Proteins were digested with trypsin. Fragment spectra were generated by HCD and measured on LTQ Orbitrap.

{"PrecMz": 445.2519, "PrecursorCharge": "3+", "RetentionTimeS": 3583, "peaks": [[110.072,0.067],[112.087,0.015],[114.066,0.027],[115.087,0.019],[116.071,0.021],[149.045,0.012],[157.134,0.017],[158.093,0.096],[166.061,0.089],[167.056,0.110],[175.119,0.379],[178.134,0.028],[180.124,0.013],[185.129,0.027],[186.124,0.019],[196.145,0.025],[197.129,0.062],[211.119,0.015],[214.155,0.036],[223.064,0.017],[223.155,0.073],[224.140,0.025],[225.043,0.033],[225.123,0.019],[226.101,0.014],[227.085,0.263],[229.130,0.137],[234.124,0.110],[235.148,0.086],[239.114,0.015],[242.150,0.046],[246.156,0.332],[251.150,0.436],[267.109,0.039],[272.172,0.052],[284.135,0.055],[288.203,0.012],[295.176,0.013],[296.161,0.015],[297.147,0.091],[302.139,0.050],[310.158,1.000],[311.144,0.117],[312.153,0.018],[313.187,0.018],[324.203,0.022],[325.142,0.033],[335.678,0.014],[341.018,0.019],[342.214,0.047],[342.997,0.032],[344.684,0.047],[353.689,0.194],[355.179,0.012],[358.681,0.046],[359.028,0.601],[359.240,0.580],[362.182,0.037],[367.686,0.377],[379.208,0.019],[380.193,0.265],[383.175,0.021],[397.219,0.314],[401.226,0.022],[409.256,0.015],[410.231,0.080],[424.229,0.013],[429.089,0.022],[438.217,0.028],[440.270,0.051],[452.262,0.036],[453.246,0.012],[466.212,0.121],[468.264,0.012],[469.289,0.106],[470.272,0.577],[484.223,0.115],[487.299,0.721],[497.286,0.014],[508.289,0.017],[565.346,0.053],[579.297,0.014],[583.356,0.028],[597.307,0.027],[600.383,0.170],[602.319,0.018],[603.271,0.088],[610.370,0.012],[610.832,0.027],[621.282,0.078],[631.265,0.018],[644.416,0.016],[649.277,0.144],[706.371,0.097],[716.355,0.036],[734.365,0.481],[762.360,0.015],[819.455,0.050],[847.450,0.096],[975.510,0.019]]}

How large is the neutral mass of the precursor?
The expression (m/z − 1.00728) × 3 evaluates to 1332.734 Da.

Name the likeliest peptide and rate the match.
LHEK[Biotin]IQLAR, probability 0.90

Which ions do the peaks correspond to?
487.30 [y4]; 359.24 [y3]; 470.27 [y4-NH3]; 734.37 [b4]; 251.15 [b2]; 175.12 [y1]; 367.69 [b4++]; 246.16 [y2]; 380.19 [b3]; 600.38 [y5]; 229.13 [y2-NH3]; 466.21 [internal EK[Biotin]-H2O]; 484.22 [internal EK[Biotin]]; 469.29 [y4-H2O]; 706.37 [a4]; 158.09 [y1-NH3]; 847.45 [b5]; 603.27 [internal HEK[Biotin]-H2O]; 621.28 [internal HEK[Biotin]]; 223.16 [a2]; 110.07 [H immonium]; 440.27 [internal K[Biotin]I-CO]; 819.46 [a5]; 342.21 [y3-NH3]; 358.68 [b4-H2O++]; 242.15 [internal IQ]; 267.11 [internal HE]; 362.18 [b3-H2O]; 214.16 [internal IQ-CO]; 716.36 [b4-H2O]; 583.36 [y5-NH3]; 597.31 [internal EK[Biotin]I]; 185.13 [internal LA]; 610.83 [y8++]; 975.51 [b6]; 313.19 [internal QLA]; 602.32 [y8-NH3++]; 157.13 [internal LA-CO]; 239.11 [internal HE-CO]; 112.09 [R-NH3 immonium]; 579.30 [internal EK[Biotin]I-H2O]; 424.23 [b5++]; 180.12 [y3++]; 468.26 [internal K[Biotin]I]

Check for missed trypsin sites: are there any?
Zero missed sites.

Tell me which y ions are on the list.
y1, y2, y3, y4, y5 and y8.

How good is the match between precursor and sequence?
Taking 445.2518 as the calculated m/z, the error equals +0.2 ppm.

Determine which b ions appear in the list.
b2, b3, b4, b5 and b6.